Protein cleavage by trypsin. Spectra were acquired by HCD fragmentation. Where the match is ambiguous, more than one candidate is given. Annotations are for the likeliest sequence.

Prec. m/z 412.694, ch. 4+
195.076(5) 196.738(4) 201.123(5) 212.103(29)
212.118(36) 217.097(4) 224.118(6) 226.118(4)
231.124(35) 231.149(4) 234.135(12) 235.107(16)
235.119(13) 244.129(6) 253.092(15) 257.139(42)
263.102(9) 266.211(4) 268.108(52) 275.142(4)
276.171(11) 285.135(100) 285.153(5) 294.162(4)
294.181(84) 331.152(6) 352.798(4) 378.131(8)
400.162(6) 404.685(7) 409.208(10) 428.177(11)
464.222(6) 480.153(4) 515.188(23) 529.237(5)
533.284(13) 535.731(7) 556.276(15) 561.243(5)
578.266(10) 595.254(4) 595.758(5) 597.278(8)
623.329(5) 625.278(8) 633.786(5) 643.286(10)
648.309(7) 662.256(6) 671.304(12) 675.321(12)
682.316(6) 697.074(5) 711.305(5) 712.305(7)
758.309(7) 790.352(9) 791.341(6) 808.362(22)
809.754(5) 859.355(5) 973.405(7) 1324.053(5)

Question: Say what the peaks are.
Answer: 212.103 (internal PN); 235.107 (internal DF-CO); 235.119 (internal HP); 244.129 (internal DK); 253.092 (internal HD); 257.139 (a2); 263.102 (internal DF); 276.171 (y2-H2O); 285.135 (b2); 294.181 (y2); 378.131 (internal DFD); 400.162 (internal HDF); 404.685 (y6++); 409.208 (y3); 428.177 (internal PNTD); 515.188 (internal HDFD); 556.276 (y4); 597.278 (b5); 625.278 (y10-NH3++); 633.786 (y10++); 671.304 (y5); 682.316 (y11++); 712.305 (b6); 790.352 (y6-H2O); 791.341 (y6-NH3); 808.362 (y6)

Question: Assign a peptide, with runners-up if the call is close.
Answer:
- FHPNTDKHDFDFK [firm]

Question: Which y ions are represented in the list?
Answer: y2, y3, y4, y5, y6, y10 and y11.

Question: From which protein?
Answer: Translation initiation factor IF-3 (infC, Q8KAM9), residues 100 to 112.

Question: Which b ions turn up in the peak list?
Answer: b2, b5 and b6.

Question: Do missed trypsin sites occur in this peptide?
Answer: Yes, 1: after K7.